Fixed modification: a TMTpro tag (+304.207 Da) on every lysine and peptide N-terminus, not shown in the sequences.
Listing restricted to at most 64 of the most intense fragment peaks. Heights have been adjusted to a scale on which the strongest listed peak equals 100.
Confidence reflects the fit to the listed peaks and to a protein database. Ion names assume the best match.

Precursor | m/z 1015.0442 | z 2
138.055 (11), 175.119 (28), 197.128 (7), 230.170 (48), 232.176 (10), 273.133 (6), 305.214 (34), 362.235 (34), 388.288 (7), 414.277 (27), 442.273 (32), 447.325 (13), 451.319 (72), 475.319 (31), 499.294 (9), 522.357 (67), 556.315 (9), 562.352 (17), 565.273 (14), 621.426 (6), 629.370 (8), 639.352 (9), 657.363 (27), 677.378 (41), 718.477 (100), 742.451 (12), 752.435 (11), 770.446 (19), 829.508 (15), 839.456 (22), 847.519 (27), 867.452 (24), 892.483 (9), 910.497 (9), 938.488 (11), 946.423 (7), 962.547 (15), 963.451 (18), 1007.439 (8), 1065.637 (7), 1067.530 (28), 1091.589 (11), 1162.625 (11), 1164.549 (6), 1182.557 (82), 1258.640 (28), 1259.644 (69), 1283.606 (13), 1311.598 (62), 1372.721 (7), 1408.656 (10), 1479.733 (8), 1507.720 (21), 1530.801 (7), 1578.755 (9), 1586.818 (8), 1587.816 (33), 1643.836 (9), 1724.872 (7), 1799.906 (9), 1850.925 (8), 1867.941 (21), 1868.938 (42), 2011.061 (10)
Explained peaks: 451.319: y1 +K | 522.357: y2 +A | 621.426: y3 +V | 718.477: y4 +P | 847.519: y5 +E | 962.547: y6 +D | 1091.589: y7 +E | 1162.625: y8 +A | 362.235: b1 +G | 475.319: b2 +L | 562.352: b3 +S | 677.378: b4 +D | 867.452: b5 +W(+3.99) | 938.488: b6 +A | 1067.530: b7 +E | 1182.557: b8 +D | 1311.598: b9 +E | 1408.656: b10 +P | 1507.720: b11 +V | 1578.755: b12 +A | 829.508: y5-H2O | 1164.549: b8-H2O | 447.325: a2 | 839.456: a5 | 910.497: a6 | 1283.606: a9 | 1479.733: a11 | 197.128: internal-PV | 305.214: whole tag
Peptide call: GLSDW(+3.99)AEDEPVAK [probable]
Elemental formula: C77[13C]14H143N17[15N]4O30
Mass error: +3.8 ppm
Share of listed intensity explained: 58%
Bonds covered: 12 of 12
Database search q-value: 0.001
Protein: Aldehyde dehydrogenase, dimeric NADP-preferring (Aldh3a1, P47739)
Residues: 77-89
Organism: Mus musculus
Measured neutral mass: 2028.074 Da
Residues the ladder does not order: none

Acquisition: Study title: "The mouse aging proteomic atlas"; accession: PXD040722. The sample comes from Mus musculus. The sample: strain: C57BL/6J; genotype: wild type; mixed in run: ages 6, 15, 24 and 30 months. The proteins had been digested by trypsin. Spectra from Orbitrap Fusion Lumos.